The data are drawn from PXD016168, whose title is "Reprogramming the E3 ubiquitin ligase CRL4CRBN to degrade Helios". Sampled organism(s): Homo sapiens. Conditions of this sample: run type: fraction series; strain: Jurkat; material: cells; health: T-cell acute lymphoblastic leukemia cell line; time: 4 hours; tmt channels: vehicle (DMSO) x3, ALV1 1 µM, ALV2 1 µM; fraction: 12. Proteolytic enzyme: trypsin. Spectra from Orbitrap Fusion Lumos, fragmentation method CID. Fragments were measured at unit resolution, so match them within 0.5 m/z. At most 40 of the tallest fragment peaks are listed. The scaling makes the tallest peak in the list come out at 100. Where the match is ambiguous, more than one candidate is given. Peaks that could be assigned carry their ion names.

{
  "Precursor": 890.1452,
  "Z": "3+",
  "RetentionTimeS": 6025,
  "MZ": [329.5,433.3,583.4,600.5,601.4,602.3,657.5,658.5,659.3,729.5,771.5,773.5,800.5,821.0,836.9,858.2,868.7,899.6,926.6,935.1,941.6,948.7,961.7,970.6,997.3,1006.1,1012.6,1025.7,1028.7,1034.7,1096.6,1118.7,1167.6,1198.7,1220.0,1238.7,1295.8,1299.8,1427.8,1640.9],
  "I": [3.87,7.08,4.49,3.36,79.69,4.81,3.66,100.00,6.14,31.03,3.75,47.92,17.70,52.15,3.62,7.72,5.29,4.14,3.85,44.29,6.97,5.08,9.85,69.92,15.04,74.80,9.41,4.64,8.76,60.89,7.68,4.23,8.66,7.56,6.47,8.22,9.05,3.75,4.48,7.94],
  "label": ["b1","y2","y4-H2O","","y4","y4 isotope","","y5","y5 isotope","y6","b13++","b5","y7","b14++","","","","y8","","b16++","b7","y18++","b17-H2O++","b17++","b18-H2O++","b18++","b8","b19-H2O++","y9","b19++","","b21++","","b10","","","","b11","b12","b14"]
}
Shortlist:
- (+229.16)-VEN(+0.98)SIPAAGETQNVEVAAGPAGK(+229.16) [80%]
- none of these [20%]
Neutral mass: 2667.414 Da